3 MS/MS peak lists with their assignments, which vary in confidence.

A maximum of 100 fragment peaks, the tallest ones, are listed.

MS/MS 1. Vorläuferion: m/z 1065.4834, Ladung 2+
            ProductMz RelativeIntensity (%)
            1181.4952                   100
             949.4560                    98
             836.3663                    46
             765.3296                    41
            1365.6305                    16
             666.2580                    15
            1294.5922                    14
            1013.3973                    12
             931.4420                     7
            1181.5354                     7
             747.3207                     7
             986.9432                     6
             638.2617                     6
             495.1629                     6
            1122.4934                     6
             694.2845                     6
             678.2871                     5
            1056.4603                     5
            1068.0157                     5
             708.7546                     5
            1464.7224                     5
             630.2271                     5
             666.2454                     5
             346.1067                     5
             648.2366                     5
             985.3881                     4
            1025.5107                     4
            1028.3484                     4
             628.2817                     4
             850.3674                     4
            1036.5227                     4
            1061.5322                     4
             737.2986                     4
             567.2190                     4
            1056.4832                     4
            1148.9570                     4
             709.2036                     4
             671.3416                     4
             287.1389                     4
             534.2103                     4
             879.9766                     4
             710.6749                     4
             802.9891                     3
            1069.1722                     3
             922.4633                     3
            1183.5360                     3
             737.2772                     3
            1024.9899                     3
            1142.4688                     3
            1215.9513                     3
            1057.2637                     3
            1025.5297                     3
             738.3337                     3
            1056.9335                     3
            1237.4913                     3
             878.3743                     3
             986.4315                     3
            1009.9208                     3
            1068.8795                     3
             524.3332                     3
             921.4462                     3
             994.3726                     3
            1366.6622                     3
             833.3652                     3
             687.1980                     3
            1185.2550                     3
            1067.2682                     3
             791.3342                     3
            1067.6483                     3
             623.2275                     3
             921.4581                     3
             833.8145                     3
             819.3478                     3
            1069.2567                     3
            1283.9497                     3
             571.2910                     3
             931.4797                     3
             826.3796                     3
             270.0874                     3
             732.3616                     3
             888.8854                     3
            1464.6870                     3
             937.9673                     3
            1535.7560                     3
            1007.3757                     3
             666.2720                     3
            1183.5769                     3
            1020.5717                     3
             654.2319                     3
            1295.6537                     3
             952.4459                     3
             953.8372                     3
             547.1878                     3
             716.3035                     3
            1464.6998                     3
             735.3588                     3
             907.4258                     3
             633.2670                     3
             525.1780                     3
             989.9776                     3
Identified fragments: 1181.50 y11 | 949.46 b10 | 836.37 b9 | 765.33 b8 | 1365.63 y13 | 1294.59 y12 | 1013.40 y9 | 931.44 b10-18 | 747.32 b8-18 | 986.94 y19^2 M+1 | 648.24 b7-18 | 737.30 y6-17 | 1056.48 precursor-18^2 | 534.21 y10-17^2 | 922.46 a10 M+1 | 1056.93 precursor-17^2 | 986.43 y19^2 | 921.46 a10 | 1464.69 y14 | 1535.76 y15 | 666.27 b7
Suggested sequence: ASGYDTAVALPASGDDEEYAK, fair, 75%

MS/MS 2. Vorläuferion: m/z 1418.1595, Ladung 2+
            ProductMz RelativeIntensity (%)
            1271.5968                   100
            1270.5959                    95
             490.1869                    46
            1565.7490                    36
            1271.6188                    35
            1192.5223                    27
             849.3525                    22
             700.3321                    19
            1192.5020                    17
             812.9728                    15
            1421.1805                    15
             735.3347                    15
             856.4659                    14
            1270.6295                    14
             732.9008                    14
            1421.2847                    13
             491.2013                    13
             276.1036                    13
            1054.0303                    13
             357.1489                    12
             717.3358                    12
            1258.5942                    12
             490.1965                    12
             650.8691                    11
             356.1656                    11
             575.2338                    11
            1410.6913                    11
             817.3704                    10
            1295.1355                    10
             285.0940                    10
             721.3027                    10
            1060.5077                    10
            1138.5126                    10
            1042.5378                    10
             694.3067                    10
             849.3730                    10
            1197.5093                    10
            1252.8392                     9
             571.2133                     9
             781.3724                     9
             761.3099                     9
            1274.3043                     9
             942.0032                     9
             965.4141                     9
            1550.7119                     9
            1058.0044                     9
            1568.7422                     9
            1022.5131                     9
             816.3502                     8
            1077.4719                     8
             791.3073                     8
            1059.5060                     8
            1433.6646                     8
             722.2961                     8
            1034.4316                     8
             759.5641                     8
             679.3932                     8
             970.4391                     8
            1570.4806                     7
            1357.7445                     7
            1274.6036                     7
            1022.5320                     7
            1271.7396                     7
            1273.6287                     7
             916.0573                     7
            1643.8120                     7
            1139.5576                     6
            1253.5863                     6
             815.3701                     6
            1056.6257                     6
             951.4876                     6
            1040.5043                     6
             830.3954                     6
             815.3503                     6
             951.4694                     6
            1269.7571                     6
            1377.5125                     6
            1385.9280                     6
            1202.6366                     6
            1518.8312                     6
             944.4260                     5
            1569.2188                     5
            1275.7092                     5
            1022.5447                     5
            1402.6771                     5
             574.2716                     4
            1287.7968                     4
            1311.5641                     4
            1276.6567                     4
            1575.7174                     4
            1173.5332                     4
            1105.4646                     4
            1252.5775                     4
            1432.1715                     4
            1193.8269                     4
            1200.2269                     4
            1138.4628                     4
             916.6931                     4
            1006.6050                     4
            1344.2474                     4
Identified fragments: 1271.60 b14-18 | 1270.60 y13 | 1565.75 b16 | 1271.62 y13 M+1 | 700.33 y7 | 1192.50 b13 | 490.20 y5 | 721.30 b8 | 1060.51 y10 M+1 | 849.37 b10 | 1077.47 b12 | 1059.51 y10 | 1433.66 y14 | 722.30 b8 M+1 | 1643.81 y16 | 815.37 y8 | 944.43 y9-18 | 1402.68 b15 | 1173.53 y12 | 1252.58 y13-18
Suggested sequence: SAGSVGDFGADLDPLYPGGPFDPLGLADD, good, 90%

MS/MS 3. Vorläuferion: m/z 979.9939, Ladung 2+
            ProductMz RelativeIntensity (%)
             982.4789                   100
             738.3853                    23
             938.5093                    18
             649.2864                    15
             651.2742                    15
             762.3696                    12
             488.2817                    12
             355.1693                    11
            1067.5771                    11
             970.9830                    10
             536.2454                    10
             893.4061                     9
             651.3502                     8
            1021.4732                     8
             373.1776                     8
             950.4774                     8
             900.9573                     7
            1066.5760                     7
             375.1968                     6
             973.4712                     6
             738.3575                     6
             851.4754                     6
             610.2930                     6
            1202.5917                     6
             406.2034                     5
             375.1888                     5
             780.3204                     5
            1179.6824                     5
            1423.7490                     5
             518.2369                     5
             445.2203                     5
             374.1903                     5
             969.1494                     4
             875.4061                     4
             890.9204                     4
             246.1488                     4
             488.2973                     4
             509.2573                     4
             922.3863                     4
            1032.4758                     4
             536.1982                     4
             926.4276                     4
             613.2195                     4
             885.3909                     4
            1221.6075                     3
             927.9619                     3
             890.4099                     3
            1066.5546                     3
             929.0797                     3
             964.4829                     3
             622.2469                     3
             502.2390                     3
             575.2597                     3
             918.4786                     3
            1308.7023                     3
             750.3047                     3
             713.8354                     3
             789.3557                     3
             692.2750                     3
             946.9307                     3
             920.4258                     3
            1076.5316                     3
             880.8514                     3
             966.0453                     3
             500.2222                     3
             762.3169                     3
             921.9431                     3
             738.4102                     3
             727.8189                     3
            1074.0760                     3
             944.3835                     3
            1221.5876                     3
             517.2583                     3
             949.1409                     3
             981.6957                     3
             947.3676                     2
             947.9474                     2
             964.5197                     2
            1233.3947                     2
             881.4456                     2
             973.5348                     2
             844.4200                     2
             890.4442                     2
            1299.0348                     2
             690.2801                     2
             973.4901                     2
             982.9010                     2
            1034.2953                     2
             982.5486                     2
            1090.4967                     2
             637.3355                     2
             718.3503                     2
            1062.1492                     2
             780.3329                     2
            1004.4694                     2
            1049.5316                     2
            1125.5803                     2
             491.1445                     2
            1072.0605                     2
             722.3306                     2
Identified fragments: 938.51 y8 | 651.27 b6 | 970.98 precursor-18^2 | 536.25 b5 | 893.41 b8 | 651.35 y5 | 1021.47 b9 | 900.96 y15^2 | 1066.58 y9 | 851.48 y7 | 1179.68 y10 | 1423.75 y12 | 518.24 b5-18 | 875.41 b8-18 | 488.30 y4 | 1221.61 b11 | 1308.70 y11 | 762.32 b7-18 | 738.41 y6 | 844.42 y14^2 | 1090.50 b10-18 | 780.33 b7 | 1004.47 b9-17 | 1049.53 y9-17
Suggested sequence: ASLTYDELQSLSYLEVK, firm, 99%

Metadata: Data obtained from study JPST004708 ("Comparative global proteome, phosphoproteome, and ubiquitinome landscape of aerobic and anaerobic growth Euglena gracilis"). Sample origin: Euglena gracilis. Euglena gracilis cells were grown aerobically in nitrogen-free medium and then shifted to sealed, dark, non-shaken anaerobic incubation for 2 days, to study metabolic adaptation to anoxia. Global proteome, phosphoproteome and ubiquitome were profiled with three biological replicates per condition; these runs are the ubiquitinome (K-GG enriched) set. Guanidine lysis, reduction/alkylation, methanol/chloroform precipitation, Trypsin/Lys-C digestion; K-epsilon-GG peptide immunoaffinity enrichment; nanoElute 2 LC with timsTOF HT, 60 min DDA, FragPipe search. Sample details: strain: NIES-48; material: cells; treatment: aerobic; medium: nitrogen-free modified Cramer-Myers medium pH 3.5; extract: K-epsilon-GG ubiquitin remnant peptide enrichment; method: timsTOF HT, 60 min gradient, DDA. Peptides were produced with trypsin as the protease.